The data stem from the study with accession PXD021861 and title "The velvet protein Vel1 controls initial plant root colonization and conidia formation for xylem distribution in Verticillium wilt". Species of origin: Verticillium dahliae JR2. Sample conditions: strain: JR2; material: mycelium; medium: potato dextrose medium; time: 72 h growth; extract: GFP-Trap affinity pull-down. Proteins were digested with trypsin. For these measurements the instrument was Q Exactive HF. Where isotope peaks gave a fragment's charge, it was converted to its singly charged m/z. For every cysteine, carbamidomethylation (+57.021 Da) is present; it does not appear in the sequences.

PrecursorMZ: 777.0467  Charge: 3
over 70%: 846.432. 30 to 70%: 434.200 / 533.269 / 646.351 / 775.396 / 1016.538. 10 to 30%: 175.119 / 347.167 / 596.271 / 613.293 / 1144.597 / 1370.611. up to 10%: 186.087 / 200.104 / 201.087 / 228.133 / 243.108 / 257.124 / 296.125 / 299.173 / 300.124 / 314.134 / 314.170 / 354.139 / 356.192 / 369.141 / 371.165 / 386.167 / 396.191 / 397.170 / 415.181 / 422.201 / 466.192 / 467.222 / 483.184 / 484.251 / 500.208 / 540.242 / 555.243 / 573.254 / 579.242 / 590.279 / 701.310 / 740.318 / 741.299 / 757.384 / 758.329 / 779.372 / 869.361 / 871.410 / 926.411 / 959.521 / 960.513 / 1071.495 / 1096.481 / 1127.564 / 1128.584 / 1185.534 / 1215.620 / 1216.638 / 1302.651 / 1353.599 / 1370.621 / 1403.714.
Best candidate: INQGAEPSETSAQGIAEIVSGDR (99%)
PTMs: none; Matched intensity: 85%; Organism: Verticillium dahliae; Residues the ladder does not order: I1-N2, G4-A5, P7-E9, T10-A12, G21-D22
Peaks accounted for: y1 (175.119), QG internal (186.087), AQ internal (200.104), AE internal (201.087), b2 (228.133), NQ internal (243.108), QGA internal (257.124), EPS-H2O internal (296.125), QGI internal (299.173), EPS internal (314.134), IAE internal (314.170), y3 (347.167), b3 (356.192), NQGA internal (371.165), QGAE internal (386.167), b4-NH3 (396.191), PSET internal (415.181), y4 (434.200), b5-NH3 (467.222), b5 (484.251), y5 (533.269), PSETSA internal (573.254), b6-NH3 (596.271), b6 (613.293), y6 (646.351), y7-H2O (757.384), y7 (775.396), b8-H2O (779.372), y8 (846.432), y9 (959.521), y10 (1016.538), b11-H2O (1096.481), y11-NH3 (1127.564), y11 (1144.597), b12 (1185.534), b14-NH3 (1353.599), b14 (1370.621), y14 (1403.714)